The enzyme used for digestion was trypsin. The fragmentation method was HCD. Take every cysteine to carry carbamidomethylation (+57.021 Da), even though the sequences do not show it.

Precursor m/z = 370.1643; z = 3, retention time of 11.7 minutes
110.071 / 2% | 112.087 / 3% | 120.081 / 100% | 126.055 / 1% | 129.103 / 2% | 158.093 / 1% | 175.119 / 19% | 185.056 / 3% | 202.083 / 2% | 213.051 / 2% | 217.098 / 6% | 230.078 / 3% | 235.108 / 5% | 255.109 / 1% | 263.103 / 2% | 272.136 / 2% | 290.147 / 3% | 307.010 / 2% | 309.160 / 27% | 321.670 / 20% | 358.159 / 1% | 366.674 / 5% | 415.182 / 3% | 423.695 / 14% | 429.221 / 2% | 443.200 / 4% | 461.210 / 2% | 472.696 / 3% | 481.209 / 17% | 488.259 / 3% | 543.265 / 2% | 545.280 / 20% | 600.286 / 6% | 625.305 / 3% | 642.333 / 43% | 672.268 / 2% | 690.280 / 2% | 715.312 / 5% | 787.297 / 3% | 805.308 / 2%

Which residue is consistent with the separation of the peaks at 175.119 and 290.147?
A gap of 115.028 fits aspartate (D), residue mass 115.027.

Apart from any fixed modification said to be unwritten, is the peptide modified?
Yes. Mods: deamidation on N4.

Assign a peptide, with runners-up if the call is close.
* FDNN(+0.98)GNRDR, probability 99%

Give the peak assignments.
120.081 -> immonium F; 309.160 -> y5++; 175.119 -> y1; 481.209 -> y8++; 423.695 -> y7++; 600.286 -> y5-NH3; 235.108 -> a2; 366.674 -> y6++; 715.312 -> y6-NH3; 443.200 -> int(N(+0.98)GNR); 290.147 -> y2; 415.182 -> y7-NH3++; 472.696 -> y8-NH3++; 230.078 -> int(DN); 112.087 -> immonium R-NH3; 263.103 -> b2; 543.265 -> y4-NH3; 429.221 -> y3-NH3; 272.136 -> y2-H2O; 202.083 -> int(DN-CO); 158.093 -> y1-NH3; 358.159 -> y6-NH3++

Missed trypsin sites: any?
Missed cleavages: 1; C-terminal to R7.

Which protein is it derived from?
Protein kinase C beta type (PRKCB, P05771), residues 328 to 336.

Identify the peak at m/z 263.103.
The signal at m/z 263.103 is annotated b2: the first 2 residues (FD), charge 1+.

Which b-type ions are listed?
b2.